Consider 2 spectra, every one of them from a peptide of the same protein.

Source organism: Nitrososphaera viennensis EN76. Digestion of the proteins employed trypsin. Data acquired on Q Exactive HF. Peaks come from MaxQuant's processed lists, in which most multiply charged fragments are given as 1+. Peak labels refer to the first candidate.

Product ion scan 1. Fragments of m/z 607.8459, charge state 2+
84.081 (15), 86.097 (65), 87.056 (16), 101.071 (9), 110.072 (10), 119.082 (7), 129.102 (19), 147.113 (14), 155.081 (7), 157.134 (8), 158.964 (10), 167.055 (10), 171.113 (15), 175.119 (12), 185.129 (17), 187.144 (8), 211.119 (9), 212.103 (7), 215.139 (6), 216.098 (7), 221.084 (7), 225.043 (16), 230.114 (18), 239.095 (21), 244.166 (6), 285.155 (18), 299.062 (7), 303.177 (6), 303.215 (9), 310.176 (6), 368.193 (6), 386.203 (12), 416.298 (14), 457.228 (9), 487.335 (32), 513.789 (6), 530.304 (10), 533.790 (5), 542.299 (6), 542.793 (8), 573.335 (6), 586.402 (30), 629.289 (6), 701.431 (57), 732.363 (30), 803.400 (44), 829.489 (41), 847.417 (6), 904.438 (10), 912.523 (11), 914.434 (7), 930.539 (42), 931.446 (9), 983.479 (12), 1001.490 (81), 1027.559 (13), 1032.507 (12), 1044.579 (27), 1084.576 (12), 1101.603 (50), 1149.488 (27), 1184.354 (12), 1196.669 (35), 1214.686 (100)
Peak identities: 147.113 (y1 +K), 303.215 (y2 +R), 416.298 (y3 +L), 487.335 (y4 +A), 586.402 (y5 +V), 701.431 (y6 +D), 829.489 (y7 +Q), 930.539 (y8 +T), 1044.579 (y9 +N), 1101.603 (y10 +G), 171.113 (b2 +LG), 285.155 (b3 +N), 386.203 (b4 +T), 629.289 (b6 +QD), 129.102 (y1-H2O), 912.523 (y8-H2O), 1027.559 (y9-NH3), 513.789 (y9-H2O++), 1084.576 (y10-NH3), 542.299 (y10-H2O++), 542.793 (y10-NH3++), 368.193 (b4-H2O), 1214.686 (p), 157.134 (int(AL-CO)), 185.129 (int(AL)), 212.103 (int(TQ-H2O)), 216.098 (int(NT)), 230.114 (int(TQ)), 84.081 (immonium K-NH3), 86.097 (immonium L/I), 87.056 (immonium N), 101.071 (immonium Q)
What it could be:
1. LGNTQDVALRK: 99%

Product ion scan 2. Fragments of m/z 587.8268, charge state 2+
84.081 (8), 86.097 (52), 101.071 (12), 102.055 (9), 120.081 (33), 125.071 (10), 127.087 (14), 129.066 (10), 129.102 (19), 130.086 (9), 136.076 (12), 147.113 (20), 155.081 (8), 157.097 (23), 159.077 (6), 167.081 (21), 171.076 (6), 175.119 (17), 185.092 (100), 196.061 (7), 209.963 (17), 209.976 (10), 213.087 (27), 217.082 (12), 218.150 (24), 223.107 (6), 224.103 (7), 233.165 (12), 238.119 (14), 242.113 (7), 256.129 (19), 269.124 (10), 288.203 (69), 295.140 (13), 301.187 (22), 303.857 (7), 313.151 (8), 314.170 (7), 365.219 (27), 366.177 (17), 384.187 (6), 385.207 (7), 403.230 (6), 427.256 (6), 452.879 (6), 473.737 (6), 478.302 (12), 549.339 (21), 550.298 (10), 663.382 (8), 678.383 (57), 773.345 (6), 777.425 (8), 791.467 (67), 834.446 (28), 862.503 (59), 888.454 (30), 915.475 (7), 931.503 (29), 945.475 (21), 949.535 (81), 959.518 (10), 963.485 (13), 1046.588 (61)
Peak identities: 147.113 (y1 +K), 218.150 (y2 +A), 365.219 (y3 +F), 478.302 (y4 +L), 549.339 (y5 +A), 678.383 (y6 +E), 791.467 (y7 +I), 862.503 (y8 +A), 949.535 (y9 +S), 1046.588 (y10 +P), 129.066 (b2 +AG), 313.151 (b4 +PS), 384.187 (b5 +A), 129.102 (y1-H2O), 130.086 (y1-NH3), 295.140 (b4-H2O), 366.177 (b5-H2O), 101.071 (a2), 127.087 (int(GP-CO)), 155.081 (int(GP)), 157.097 (int(PS-CO)), 159.077 (int(SA)), 167.081 (int(PS-H2O)), 185.092 (int(PS)), 224.103 (int(GPS-H2O)), 238.119 (int(PSA-H2O)), 242.113 (int(GPS)), 256.129 (int(PSA)), 314.170 (int(AIE)), 385.207 (int(AIEA)), 427.256 (int(IEAL)), 84.081 (immonium K-NH3), 86.097 (immonium L/I), 102.055 (immonium E), 120.081 (immonium F)
What it could be:
1. AGPSAIEALFAK: 99%

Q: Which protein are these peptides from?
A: ABC uptake transporter, substrate-binding protein (NVIE_024150, A0A060HND3).

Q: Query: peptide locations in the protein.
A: AGPSAIEALFAK (93-104), LGNTQDVALRK (165-175).

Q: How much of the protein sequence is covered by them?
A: 6% (23 of 364 residues).